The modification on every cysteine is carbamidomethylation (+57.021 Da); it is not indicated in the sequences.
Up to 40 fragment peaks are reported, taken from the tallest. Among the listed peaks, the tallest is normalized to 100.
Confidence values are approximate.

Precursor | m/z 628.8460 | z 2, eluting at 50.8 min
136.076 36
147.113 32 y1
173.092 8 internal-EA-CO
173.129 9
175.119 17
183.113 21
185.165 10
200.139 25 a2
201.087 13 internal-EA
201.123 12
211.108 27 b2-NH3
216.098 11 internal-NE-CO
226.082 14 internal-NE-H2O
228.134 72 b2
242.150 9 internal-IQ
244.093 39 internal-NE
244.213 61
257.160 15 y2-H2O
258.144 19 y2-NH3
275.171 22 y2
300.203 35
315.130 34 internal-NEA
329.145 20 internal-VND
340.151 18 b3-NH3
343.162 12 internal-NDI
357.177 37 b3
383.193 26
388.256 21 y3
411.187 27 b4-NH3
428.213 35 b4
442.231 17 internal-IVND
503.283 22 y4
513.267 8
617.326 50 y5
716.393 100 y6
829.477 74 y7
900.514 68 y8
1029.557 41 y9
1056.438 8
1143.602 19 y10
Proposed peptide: INEAIVNDIQK (high, 99%)
PTMs: none; Molecular formula: C54H93N15O19; Theoretical neutral mass: 1255.6772 Da; Matched intensity: 79%; Bond coverage: 10 of 10; Organism: Entamoeba histolytica; Neutral mass: 1255.677 Da; Order taken from the database: none

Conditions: Material from Entamoeba histolytica HM-1:IMSS was analysed. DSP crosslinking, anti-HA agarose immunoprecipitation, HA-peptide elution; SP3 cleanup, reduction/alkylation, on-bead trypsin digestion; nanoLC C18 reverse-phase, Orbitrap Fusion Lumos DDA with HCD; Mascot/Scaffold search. Conditions of this sample: strain: HM-1:IMSS; material: trophozoites; genotype: HA-EhRacM overexpression; treatment: DSP crosslinking; medium: BIS medium; extract: anti-HA co-immunoprecipitation eluate. The sample was digested using trypsin. Which instrument? Orbitrap Fusion Lumos.